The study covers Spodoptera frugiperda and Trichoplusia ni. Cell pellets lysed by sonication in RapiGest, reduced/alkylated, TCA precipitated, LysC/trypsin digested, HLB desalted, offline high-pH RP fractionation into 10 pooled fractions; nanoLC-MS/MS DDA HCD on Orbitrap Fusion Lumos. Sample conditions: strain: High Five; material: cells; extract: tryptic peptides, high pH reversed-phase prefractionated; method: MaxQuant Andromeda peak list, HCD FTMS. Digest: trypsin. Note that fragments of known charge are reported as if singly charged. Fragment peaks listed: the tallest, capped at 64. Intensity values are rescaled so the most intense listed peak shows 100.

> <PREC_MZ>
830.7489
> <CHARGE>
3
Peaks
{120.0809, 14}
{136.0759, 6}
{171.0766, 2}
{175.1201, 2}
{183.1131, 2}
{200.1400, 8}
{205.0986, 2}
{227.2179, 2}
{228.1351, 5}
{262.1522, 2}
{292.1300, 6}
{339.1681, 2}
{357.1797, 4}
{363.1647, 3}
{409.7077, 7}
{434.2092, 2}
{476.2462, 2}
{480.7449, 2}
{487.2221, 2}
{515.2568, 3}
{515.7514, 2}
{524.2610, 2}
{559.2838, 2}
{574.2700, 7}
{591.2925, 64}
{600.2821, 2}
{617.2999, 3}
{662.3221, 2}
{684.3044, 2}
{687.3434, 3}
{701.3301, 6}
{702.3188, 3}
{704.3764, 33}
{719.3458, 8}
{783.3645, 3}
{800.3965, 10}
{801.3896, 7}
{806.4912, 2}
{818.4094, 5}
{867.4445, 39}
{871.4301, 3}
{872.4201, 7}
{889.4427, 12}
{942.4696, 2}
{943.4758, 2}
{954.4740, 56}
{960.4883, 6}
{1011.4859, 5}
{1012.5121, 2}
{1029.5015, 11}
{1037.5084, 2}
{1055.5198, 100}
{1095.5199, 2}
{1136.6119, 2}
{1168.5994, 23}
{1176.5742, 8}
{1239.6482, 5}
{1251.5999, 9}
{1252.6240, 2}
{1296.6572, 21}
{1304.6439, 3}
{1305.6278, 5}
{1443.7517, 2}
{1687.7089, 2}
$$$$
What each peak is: 175.12 -> y1 +R, 262.15 -> y2 +S, 591.29 -> y5 +PTM, 704.38 -> y6 +L, 867.44 -> y7 +Y, 954.47 -> y8 +S, 1055.52 -> y9 +T, 1168.60 -> y10 +I, 1239.65 -> y11 +A, 1296.66 -> y12 +G, 1443.75 -> y13 +F, 228.14 -> b2 +QV, 357.18 -> b3 +E, 719.35 -> b6 +FNT, 818.41 -> b7 +V, 889.44 -> b8 +A, 960.49 -> b9 +A, 1251.60 -> b12 +SFG, 574.27 -> y5-NH3, 687.34 -> y6-NH3, 1037.51 -> y9-H2O, 339.17 -> b3-H2O, 487.22 -> b4-NH3, 600.28 -> b5-H2O, 701.33 -> b6-H2O, 702.32 -> b6-NH3, 800.40 -> b7-H2O, 871.43 -> b8-H2O, 872.42 -> b8-NH3, 942.47 -> b9-H2O, 1029.50 -> b10-H2O, 1176.57 -> b11-H2O, 1304.64 -> b13-H2O, 1305.63 -> b13-NH3, 200.14 -> a2, 205.10 -> int(FG), 292.13 -> int(SFG), 363.16 -> int(FNT), 120.08 -> imm. F, 136.08 -> imm. Y, 943.48 -> b9-H2O iso1
Call: QVEFNTVAASFGAITSYLPTMSR 99%
Modifications: none | Formula: C111H172N28O35S | Monoisotopic mass: 2489.2261 Da | Precursor mass error: -0.5 ppm | Explained intensity: 89% | Bond coverage: 17 of 22 | Protein: Glutathione synthetase (LOC113494305, A0A7E5VJB7) | Location: 143-165 | Protein's organism: Trichoplusia ni | Measured neutral mass: 2489.225 Da